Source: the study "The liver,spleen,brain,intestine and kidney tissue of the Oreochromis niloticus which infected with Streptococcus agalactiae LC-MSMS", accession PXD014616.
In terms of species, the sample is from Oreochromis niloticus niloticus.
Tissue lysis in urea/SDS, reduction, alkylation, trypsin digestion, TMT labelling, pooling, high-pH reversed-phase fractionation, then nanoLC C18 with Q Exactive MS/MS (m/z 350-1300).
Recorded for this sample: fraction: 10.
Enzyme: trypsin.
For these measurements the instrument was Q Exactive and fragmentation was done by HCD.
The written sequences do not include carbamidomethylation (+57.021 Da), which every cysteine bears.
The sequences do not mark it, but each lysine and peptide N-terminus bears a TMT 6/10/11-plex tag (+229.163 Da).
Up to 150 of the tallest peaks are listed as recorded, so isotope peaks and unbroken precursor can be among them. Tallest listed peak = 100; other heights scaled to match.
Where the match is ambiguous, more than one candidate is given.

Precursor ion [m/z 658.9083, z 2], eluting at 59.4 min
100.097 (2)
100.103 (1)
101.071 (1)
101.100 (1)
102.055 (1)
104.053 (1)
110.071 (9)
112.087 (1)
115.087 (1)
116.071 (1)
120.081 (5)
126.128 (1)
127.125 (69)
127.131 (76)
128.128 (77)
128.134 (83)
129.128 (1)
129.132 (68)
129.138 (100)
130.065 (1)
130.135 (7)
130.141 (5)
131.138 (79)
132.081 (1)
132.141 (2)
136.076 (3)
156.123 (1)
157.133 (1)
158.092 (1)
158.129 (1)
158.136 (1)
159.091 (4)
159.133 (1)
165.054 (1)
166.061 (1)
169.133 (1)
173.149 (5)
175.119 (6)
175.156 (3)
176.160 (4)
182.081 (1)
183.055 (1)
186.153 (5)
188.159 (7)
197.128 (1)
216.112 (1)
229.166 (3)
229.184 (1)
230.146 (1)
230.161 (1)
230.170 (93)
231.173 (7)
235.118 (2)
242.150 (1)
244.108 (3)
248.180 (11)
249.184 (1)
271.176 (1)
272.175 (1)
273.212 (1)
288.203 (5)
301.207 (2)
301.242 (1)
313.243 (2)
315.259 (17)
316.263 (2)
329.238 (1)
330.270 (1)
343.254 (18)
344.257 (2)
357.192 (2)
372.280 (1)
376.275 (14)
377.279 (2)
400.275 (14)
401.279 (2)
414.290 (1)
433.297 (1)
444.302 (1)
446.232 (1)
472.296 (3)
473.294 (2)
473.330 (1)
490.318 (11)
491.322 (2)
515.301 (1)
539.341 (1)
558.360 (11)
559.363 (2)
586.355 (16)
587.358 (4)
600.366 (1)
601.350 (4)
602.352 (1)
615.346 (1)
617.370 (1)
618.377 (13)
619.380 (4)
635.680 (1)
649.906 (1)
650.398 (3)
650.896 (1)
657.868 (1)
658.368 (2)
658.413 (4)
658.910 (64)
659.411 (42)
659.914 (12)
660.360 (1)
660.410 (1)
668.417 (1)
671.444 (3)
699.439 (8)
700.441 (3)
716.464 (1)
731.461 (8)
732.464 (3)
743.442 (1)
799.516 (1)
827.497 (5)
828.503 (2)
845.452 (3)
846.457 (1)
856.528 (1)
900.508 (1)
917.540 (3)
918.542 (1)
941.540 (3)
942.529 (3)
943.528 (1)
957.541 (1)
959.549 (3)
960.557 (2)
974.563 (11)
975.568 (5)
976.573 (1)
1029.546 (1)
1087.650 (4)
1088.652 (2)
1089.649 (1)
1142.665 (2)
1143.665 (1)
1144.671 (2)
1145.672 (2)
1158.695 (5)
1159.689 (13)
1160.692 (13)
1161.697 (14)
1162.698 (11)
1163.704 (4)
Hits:
  LGWIQNK (99%)
Modified residues: only the fixed ones | Mass error: +0.2 ppm | Cleavages seen: 6 of 6 | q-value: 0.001 | Observed mass: 1315.802 Da | Peptide ends: one end was not made by the enzyme
Peak identities:
| m/z | ion |
|---|---|
| 101.071 | Imm-Q |
| 126.128 | reporter |
| 127.125 | reporter |
| 127.131 | reporter |
| 128.128 | reporter |
| 128.134 | reporter |
| 129.128 | reporter |
| 129.132 | reporter |
| 129.138 | reporter |
| 130.135 | reporter |
| 130.141 | reporter |
| 131.138 | reporter |
| 132.141 | reporter M+1 |
| 159.091 | Imm-W |
| 230.170 | intact tag |
| 231.173 | intact tag M+1 |
| 315.259 | a1 |
| 316.263 | a1 M+1 |
| 343.254 | b1 |
| 344.257 | b1 M+1 |
| 357.192 | int GWI |
| 372.280 | a2 |
| 376.275 | y1 |
| 377.279 | y1 M+1 |
| 400.275 | b2 |
| 401.279 | b2 M+1 |
| 490.318 | y2 |
| 491.322 | y2 M+1 |
| 558.360 | a3 |
| 559.363 | a3 M+1 |
| 586.355 | b3 |
| 587.358 | b3 M+1 |
| 600.366 | y3-H2O |
| 601.350 | y3-NH3 |
| 602.352 | y3-NH3 M+1 |
| 618.377 | y3 |
| 619.380 | y3 M+1 |
| 649.906 | p-H2O²⁺ |
| 650.398 | p-NH3²⁺ |
| 650.896 | p-NH3²⁺ M+1 |
| 658.910 | p²⁺ |
| 659.411 | p²⁺ M+1 |
| 659.914 | p²⁺ M+2 |
| 660.410 | p²⁺ M+3 |
| 671.444 | a4 |
| 699.439 | b4 |
| 700.441 | b4 M+1 |
| 731.461 | y4 |
| 732.464 | y4 M+1 |
| 827.497 | b5 |
| 828.503 | b5 M+1 |
| 900.508 | y5-NH3 |
| 917.540 | y5 |
| 918.542 | y5 M+1 |
| 941.540 | b6 |
| 957.541 | y6-NH3 |
| 974.563 | y6 |
| 975.568 | y6 M+1 |
| 976.573 | y6 M+2 |